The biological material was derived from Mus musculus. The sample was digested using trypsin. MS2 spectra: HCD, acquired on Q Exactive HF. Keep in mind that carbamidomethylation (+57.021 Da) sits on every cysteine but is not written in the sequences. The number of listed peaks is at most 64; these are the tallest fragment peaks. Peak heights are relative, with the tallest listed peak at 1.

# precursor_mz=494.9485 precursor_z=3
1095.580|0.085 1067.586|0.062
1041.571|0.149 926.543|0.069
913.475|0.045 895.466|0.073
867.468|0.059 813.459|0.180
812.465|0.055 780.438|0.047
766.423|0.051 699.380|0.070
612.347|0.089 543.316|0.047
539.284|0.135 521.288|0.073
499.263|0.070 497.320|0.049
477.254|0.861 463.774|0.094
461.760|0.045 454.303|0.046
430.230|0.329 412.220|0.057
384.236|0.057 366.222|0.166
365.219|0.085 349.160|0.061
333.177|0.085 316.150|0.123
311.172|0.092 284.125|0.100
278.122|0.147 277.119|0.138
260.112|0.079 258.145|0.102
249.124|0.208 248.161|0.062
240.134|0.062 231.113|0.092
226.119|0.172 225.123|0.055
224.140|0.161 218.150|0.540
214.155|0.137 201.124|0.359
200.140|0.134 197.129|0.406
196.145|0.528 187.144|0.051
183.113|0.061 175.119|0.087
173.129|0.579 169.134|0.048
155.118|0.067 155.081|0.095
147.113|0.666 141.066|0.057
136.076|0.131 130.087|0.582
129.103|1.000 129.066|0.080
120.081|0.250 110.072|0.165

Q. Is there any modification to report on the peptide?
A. No, none.

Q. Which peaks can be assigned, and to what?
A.
147.11	y(1)+
333.18	y(3)+
430.23	y(4)+
543.32	y(5)+
813.46	y(7)+
926.54	y(8)+
463.77	y(8)++
1041.57	y(9)+
521.29	y(9)++
129.10	y(1)-H2O+
130.09	y(1)-NH3+
258.15	y(2)-H2O+
316.15	y(3)-NH3+
412.22	y(4)-H2O+
612.35	y(11)-H2O++
224.14	b(2)-H2O+
225.12	b(2)-NH3+
311.17	b(3)-H2O+
539.28	b(5)-H2O+
461.76	b(8)-H2O++
214.16	a(2)+
284.13	int(PGE)
384.24	int(INR)
497.32	int(INRL)
499.26	int(DINR)

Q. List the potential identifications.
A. QLSLDINRLPGEK
Reliability: 0.99
Other candidates: nothing close

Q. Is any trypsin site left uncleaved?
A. The enzyme failed to cut after R8, giving a count of 1.

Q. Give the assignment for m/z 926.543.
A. Peak m/z 926.543 -> y(8)+: the last 8 residues (INRLPGEK), charge 1+.

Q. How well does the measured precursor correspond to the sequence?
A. Calculated m/z 494.9473 implies an error of +2.3 ppm.

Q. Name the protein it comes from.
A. Bromodomain-containing protein 3 (Brd3, Q8K2F0), residues 580 to 592.